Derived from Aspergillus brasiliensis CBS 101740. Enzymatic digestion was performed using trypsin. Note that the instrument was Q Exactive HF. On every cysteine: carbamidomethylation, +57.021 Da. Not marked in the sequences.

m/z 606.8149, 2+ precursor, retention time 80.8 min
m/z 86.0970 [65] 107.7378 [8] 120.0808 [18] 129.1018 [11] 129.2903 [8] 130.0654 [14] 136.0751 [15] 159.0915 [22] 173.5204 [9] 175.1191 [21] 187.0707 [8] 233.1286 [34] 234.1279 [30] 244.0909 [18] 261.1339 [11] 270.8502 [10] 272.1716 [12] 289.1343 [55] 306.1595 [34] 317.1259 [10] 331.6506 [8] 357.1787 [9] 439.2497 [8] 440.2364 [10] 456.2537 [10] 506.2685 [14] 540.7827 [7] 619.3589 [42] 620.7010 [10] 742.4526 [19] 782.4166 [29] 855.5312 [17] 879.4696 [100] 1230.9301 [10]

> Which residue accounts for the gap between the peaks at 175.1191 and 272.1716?
The interval measures 97.0525 and matches proline (P), residue mass 97.0528.

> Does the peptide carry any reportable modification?
None.

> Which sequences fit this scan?
WFPYLSFPR - 0.99

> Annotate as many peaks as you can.
- y7, 879.47
- imm L/I, 86.10
- y5, 619.36
- a2, 306.16
- y6, 782.42
- imm W, 159.09
- y1, 175.12
- imm F, 120.08
- imm Y, 136.08
- y4, 506.27
- y2, 272.17
- y7(2+), 440.24

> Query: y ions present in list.
y1, y2, y4, y5, y6 and y7.

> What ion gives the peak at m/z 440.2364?
The signal at m/z 440.2364 is annotated y7(2+): the last 7 residues (PYLSFPR), charge 2+.